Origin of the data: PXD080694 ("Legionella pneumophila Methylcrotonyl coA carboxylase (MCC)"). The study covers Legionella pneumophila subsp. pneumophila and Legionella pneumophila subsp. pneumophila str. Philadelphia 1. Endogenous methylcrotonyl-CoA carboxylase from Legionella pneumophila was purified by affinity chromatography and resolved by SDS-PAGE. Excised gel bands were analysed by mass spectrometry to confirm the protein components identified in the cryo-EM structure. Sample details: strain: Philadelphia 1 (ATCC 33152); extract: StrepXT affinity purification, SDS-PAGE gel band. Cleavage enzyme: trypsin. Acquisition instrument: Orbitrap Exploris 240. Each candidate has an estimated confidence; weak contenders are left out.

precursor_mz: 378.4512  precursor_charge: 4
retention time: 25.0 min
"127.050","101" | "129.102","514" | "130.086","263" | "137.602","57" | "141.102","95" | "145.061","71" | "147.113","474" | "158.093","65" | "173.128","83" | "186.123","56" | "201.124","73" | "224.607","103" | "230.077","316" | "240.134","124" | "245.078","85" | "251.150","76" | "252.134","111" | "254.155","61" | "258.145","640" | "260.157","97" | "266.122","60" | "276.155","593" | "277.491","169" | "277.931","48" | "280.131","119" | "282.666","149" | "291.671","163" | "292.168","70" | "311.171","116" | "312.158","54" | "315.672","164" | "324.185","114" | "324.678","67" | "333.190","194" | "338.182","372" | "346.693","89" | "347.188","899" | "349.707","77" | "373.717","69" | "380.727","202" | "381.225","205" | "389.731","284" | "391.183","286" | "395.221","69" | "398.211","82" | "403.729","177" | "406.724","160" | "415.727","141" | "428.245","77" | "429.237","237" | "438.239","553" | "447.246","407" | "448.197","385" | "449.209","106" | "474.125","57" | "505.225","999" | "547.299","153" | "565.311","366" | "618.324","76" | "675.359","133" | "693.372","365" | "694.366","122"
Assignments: 505.225 = y5, 347.188 = b5++, 258.145 = y2-H2O, 276.155 = y2, 438.239 = b7-H2O++, 129.102 = y1-H2O, 147.113 = y1, 447.246 = b7++, 338.182 = b5-H2O++, 565.311 = b4, 693.372 = b5, 230.077 = GGD internal, 391.183 = y3, 130.086 = y1-NH3, 403.729 = b6++, 547.299 = b4-H2O, 675.359 = b5-H2O, 224.607 = y4++, 245.078 = DE internal, 173.128 = IS-CO internal, 251.150 = IH internal, 618.324 = b11++, 201.124 = IS internal, 395.221 = b6-NH3++
Sequence: [Carbamidomethyl]-EKIHQISLGGDEK (prob. 55%); or EK[Carbamidomethyl]IHQISLGGDEK (prob. 10%); or EKIH[Carbamidomethyl]QISLGGDEK (prob. 5%)
The peaks do not settle the modification site.
Measured neutral mass: 1509.776 Da